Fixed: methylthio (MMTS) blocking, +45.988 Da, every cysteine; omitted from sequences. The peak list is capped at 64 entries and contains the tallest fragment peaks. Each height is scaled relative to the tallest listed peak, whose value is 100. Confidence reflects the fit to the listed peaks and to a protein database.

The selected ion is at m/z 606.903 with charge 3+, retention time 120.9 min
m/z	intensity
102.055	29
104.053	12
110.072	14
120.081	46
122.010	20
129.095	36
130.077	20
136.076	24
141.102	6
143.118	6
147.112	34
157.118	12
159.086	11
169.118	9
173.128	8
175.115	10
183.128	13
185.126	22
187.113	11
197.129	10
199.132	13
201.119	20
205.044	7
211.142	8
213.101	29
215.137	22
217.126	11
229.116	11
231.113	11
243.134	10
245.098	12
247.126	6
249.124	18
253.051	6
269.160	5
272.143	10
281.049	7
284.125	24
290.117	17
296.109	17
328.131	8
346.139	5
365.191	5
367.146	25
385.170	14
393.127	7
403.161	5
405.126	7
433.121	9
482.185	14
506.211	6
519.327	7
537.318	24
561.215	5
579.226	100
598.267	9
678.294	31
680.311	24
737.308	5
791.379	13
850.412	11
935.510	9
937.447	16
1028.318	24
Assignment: CKDIDECEIVPDACK
Match confidence: near certain
Explained intensity: 37%
Bonds covered: 8 of 14
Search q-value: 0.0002
Protein: EGF-containing fibulin-like extracellular matrix protein 1 (EFEMP1, A0A8V0Z8C5)
Location: 118-132
Measured neutral mass: 1817.687 Da
Stretches of unproven order: C1-D3, D5-E8, P11-D12
Fragment ions: imm(E) 102.06, a1 122.01, y1 147.11, b4-17^2 245.10, int PDA 284.13, y5^2 290.12, y2 296.11, y3 367.15, b3 393.13, int PDAC 433.12, b4 506.21, y5-18 561.22, y5 579.23, y6 678.29, y7 791.38, b8 1028.32

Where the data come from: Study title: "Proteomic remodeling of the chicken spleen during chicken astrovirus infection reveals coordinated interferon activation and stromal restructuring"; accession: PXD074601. Species sampled: Gallus gallus. The sample: strain: specific-pathogen-free White Leghorn; material: spleen; time: 4 days post-infection. Proteolytic enzyme: trypsin. Spectrometer: Q Exactive.